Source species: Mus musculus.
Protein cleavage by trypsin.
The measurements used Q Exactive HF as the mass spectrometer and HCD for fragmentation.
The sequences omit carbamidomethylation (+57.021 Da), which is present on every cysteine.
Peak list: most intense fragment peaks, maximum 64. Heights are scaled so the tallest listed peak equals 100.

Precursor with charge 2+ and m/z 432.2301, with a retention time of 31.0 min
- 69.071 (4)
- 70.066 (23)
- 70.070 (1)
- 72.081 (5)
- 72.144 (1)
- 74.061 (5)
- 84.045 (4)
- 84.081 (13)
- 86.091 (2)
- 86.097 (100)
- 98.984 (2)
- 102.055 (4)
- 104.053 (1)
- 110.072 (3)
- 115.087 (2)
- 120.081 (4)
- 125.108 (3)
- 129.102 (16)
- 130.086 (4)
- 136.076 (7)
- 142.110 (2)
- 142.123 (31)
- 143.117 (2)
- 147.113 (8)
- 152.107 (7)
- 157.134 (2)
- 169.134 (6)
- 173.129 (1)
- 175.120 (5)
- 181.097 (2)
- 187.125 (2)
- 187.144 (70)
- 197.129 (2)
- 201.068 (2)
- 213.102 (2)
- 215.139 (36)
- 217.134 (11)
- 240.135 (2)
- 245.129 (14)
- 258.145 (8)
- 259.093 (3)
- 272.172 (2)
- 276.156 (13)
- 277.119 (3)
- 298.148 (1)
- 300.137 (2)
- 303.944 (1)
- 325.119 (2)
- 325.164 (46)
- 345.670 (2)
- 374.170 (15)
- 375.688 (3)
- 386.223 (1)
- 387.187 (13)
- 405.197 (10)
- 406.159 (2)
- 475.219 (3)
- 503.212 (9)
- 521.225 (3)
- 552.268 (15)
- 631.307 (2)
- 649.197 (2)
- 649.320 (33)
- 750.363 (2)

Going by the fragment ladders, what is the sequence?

Precursor m/z 432.2301, charge 2+, neutral mass 862.446 Da.

y series, C-terminal residue first, counted from water plus a proton (19.018):
y1 147.113: +128.095 = K
y2 276.156: +129.043 = E
y3 405.197: +129.041 = E
y4 552.268: +147.071 = F
y5 649.320: +97.052 = P
y6 750.363: +101.043 = T
Interval from the last y ion to the full peptide (MH+): 113.09 = L/I

The assignment is ITPFEEK, and calculation gives its mass as 862.444 Da. The mass differences alone cannot distinguish L from I.

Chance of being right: 99%
Peaks accounted for: imm P 70.066; imm T 74.061; imm E-H2O 84.045; imm K-NH3 84.081; imm L/I 86.097; imm E 102.055; imm F 120.081; y1-H2O 129.102; y1-NH3 130.086; y1 147.113; a2 187.144; b2-H2O 197.129; b2 215.139; internal PF-CO 217.134; internal PF 245.129; y2-H2O 258.145; internal EE 259.093; y2 276.156; internal FE 277.119; y5++ 325.164; internal PFE 374.170; y6++ 375.688; y3-H2O 387.187; y3 405.197; internal FEE 406.159; internal TPFE 475.219; internal PFEE 503.212; y4 552.268; y5-H2O 631.307; y5 649.320; y6 750.363